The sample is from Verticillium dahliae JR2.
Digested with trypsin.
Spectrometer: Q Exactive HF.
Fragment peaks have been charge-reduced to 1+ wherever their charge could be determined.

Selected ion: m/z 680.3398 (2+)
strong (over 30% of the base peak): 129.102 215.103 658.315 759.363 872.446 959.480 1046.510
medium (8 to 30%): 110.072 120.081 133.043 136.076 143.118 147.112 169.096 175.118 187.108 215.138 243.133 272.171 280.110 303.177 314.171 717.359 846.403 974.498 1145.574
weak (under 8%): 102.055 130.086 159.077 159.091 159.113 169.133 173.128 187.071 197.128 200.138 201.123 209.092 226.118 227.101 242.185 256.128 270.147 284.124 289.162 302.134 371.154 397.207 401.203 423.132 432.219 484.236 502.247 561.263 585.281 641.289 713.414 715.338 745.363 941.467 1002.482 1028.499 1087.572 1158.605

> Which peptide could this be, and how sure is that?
{"VDVSSLTPEEQR": 0.99}

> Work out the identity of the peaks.
y1 +R: 175.118
y2 +Q: 303.177
y3 +E: 432.219
y4 +E: 561.263
y5 +P: 658.315
y6 +T: 759.363
y7 +L: 872.446
y8 +S: 959.480
y9 +S: 1046.510
y10 +V: 1145.574
b2 +VD: 215.103
b3 +V: 314.171
b4 +S: 401.203
y5-17: 641.289
y8-18: 941.467
y9-18: 1028.499
a2: 187.108
internal-SL-28: 173.128
internal-LT-18: 197.128
internal-SL: 201.123
internal-PE-18: 209.092
internal-LT: 215.138
internal-PE: 227.101
internal-DVS-18: 284.124
internal-DVS: 302.134
E immonium: 102.055

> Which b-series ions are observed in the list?
b2, b3 and b4.